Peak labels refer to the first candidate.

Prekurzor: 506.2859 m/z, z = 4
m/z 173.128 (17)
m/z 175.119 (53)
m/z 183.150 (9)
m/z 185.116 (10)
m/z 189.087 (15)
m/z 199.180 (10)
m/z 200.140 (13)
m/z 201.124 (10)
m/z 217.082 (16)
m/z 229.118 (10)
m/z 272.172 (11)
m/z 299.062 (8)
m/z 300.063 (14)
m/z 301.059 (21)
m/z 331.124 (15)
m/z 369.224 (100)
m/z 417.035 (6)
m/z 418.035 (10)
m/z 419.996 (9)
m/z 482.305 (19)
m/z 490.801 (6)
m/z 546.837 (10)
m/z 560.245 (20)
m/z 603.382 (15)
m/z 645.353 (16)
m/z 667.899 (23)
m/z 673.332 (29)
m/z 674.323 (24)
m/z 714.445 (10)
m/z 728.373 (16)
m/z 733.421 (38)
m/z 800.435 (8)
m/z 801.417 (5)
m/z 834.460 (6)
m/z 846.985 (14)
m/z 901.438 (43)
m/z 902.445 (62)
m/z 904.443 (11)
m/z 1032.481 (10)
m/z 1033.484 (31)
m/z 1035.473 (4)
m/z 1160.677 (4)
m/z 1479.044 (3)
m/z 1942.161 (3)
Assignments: 175.119 y1; 546.837 y8^2+; 603.382 y9^2+; 667.899 y10^2+; 733.421 y11^2+; 846.985 y13^2+; 201.124 b2; 834.460 y6-NH3; 173.128 a2; 331.124 int(SEN)
Match: ISENLMEIIKPYFLRR
Reliability: highly likely
Molecular formula: C93H152N24O24S
Calculated mass: 2021.1132 Da
Share of listed intensity explained: 25%
Bonds covered: 7 of 15
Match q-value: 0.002
Precursor neutral mass: 2021.114 Da
Residues whose order the peaks leave open: I1-S2, N4-L5, I9-R15

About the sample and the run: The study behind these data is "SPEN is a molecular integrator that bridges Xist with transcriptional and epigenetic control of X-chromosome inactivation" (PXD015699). The biological material was derived from Mus musculus. Recorded for this sample: material: nuclear extract; extract: GFP-trap immunoprecipitate. The digesting enzyme was trypsin. Instrument and fragmentation method: Q Exactive HF-X, HCD.